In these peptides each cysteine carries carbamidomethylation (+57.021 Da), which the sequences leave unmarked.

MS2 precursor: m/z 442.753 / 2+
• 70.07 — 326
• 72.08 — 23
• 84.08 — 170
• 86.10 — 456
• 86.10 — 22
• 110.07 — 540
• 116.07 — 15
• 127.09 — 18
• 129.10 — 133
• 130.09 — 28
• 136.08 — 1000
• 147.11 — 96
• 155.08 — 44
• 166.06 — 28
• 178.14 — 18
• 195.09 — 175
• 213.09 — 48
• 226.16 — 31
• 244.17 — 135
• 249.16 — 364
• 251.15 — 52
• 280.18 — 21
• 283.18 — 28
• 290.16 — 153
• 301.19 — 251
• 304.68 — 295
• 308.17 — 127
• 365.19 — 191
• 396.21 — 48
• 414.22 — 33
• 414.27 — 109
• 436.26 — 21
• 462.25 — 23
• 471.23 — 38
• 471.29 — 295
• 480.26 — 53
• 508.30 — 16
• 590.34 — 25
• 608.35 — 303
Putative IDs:
1. YIHGIGPK [0.99]
PTMs: none
Formula: C42H65N11O10
Calculated mass: 883.4916 Da
Cleavages seen: 6 of 7
Order taken from the database: Y1-I2
Labelled peaks:
147.11 → y1+
244.17 → y2+
301.19 → y3+
414.27 → y4+
471.29 → y5+
608.35 → y6+
304.68 → y6++
414.22 → b3+
471.23 → b4+
129.10 → y1-H2O+
130.09 → y1-NH3+
226.16 → y2-H2O+
283.18 → y3-H2O+
396.21 → b3-H2O+
249.16 → a2+
127.09 → internal-GP-CO
155.08 → internal-GP
195.09 → internal-HG
251.15 → internal-IH
308.17 → internal-IHG
365.19 → internal-HGIG
70.07 → P immonium
84.08 → K-NH3 immonium
86.10 → L/I immonium
110.07 → H immonium
136.08 → Y immonium

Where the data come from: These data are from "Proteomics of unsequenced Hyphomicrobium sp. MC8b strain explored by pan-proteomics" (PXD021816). Sampled organism(s): Hyphomicrobium sp. MC8b. The sample: strain: MC8b; material: cells; medium: mineral minimal medium; time: exponential phase; genome: PRJEB40967. The enzyme used for digestion was trypsin. Instrument for these spectra: Q Exactive HF.